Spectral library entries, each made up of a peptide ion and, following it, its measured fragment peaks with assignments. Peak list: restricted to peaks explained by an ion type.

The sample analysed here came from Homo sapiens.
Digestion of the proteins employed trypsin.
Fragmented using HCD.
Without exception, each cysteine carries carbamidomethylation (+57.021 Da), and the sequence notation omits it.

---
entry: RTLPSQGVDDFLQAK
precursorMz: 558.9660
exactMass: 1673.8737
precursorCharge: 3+
MZ: [101.071, 120.081, 129.102, 130.086, 147.113, 157.096, 197.129, 200.139, 201.123, 215.139, 218.150, 242.149, 269.162, 328.197, 329.180, 333.191, 343.245, 346.209, 370.706, 371.241, 378.129, 459.292, 491.216, 527.328, 537.315, 555.326, 606.360, 655.390, 683.387, 712.412, 721.383, 740.405, 836.414, 992.505]
height: [650, 803, 1000, 343, 520, 123, 102, 122, 263, 121, 372, 164, 113, 148, 228, 131, 193, 203, 149, 996, 298, 183, 111, 154, 414, 314, 200, 135, 168, 228, 159, 784, 536, 168]
ion: ["Q immonium", "F immonium", "y1-H2O", "y1-NH3", "y1", "internal-GV", "internal-TL-H2O", "y2-H2O", "y2-NH3", "internal-TL", "y2", "internal-LQ", "b5-H2O++", "y3-H2O", "y3-NH3", "b6-H2O++", "a3", "y3", "b7++", "b3", "internal-DDF", "y4", "internal-DDFL", "a5", "b5-H2O", "b5", "y5", "a6", "b6", "a7", "y6", "b7", "y7", "y9"]
Estimated confidence: 99%

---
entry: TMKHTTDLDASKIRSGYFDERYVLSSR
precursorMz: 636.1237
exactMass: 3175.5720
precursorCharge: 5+
MZ: [110.072, 175.120, 205.101, 233.096, 239.114, 408.190, 440.755, 462.269, 480.239, 496.270, 505.276, 522.246, 616.648, 632.520, 632.722, 632.921, 633.119, 659.351, 688.362, 700.353, 712.040, 723.353, 750.383, 788.079, 815.372, 826.421, 860.099, 893.787]
height: [75, 35, 122, 32, 36, 70, 74, 31, 51, 50, 1000, 42, 29, 43, 70, 77, 51, 53, 112, 74, 221, 75, 286, 109, 45, 124, 65, 65]
ion: ["H immonium", "y1", "a2", "b2", "internal-HT", "b7++", "y7++", "y4", "b4-H2O", "y8-H2O++", "y8++", "b9++", "y15+++", "precursor-H2O^5", "precursor-NH3^5", "precursor-NH3^5 13C", "precursor-NH3^5 13C2", "y16+++", "y17+++", "b6", "y18+++", "b19+++", "y19+++", "y20+++", "b7", "y21+++", "y22+++", "y23+++"]
Estimated confidence: 99%